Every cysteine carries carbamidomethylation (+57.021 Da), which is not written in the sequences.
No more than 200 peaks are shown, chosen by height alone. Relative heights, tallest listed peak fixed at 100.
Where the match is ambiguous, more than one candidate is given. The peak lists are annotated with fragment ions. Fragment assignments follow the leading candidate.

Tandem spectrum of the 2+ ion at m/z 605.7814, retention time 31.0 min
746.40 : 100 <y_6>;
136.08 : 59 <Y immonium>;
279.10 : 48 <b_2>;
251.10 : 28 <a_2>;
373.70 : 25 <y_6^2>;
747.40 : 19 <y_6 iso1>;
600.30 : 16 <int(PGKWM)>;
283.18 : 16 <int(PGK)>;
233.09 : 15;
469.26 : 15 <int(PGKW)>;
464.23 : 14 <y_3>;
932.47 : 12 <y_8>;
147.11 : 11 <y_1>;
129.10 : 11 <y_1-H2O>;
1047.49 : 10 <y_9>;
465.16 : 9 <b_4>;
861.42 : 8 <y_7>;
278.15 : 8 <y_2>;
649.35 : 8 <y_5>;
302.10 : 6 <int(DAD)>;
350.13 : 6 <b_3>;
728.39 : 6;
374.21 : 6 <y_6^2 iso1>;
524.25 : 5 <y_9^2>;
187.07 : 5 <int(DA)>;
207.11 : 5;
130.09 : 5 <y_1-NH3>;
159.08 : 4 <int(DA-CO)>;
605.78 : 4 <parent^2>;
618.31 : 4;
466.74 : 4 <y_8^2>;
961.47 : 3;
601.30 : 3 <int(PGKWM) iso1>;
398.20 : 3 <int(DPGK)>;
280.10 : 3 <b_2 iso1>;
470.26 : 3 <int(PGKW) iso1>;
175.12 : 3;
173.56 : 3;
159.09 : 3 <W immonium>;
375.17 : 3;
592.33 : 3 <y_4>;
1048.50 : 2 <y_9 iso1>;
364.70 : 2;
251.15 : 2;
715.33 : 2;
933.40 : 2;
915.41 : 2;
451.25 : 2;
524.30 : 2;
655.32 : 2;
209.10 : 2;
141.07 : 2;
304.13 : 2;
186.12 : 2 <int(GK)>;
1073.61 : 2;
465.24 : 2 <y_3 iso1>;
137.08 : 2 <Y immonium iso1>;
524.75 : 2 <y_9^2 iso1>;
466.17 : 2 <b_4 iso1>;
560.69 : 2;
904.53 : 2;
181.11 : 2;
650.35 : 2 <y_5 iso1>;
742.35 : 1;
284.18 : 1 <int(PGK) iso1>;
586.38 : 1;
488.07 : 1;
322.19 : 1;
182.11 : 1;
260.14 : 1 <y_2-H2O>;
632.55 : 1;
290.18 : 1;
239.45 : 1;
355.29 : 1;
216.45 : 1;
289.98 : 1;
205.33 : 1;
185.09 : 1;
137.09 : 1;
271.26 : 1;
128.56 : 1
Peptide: YDADPGKWMK (prob. 0.99)
Monoisotopic mass: 1209.5488 Da | Backbone bonds with an ion: 9 of 9 | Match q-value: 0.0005 | Measured neutral mass: 1209.548 Da | Stretches of unproven order: none

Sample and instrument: Digest: trypsin. The instrument used was Orbitrap Fusion.